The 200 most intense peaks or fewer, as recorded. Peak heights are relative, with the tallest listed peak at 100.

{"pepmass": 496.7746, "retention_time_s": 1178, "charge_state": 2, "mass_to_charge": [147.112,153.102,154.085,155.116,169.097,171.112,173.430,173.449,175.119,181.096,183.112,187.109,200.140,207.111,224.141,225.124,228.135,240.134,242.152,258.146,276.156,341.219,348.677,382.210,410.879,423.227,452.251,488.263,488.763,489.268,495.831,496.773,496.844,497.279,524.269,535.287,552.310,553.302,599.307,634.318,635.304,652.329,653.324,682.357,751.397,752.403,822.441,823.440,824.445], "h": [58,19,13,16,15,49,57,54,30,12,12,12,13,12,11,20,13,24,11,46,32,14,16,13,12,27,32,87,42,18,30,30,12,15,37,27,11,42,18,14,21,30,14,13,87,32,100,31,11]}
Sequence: (+42.01)-KAVQTFEK
Assignment confidence: 0.90
Molecular formula: C45H73N11O14
Share of listed intensity explained: 69%
Observed mass: 991.535 Da
Stretches of unproven order: none
Explained peaks:
- y1, 147.11
- b1, 171.11
- int(VQ-CO), 200.14
- b2-H2O, 224.14
- b2-NH3, 225.12
- int(VQ), 228.14
- b2, 242.15
- y2-H2O, 258.15
- y2, 276.16
- b3, 341.22
- y3, 423.23
- b4-NH3, 452.25
- prec-NH3²⁺, 488.26
- prec-NH3²⁺+i, 488.76
- prec-NH3²⁺+2i, 489.27
- prec²⁺, 496.77
- prec²⁺+i, 497.28
- y4, 524.27
- b5-H2O, 552.31
- b5-NH3, 553.30
- y5-H2O, 634.32
- y5-NH3, 635.30
- y5, 652.33
- y6, 751.40
- y6+i, 752.40
- y7, 822.44
- y7+i, 823.44
- y7+2i, 824.45

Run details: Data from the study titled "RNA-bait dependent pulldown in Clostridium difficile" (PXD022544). This one is from Clostridioides difficile 630. Bait RNAs coupled to adaptor-biotin streptavidin Dynabeads M-270; lysate applied, washed, eluted with LDS sample buffer; LC-MS/MS on Orbitrap Fusion. Proteins were digested with trypsin. The instrument was Orbitrap Fusion, and the fragmentation method was HCD.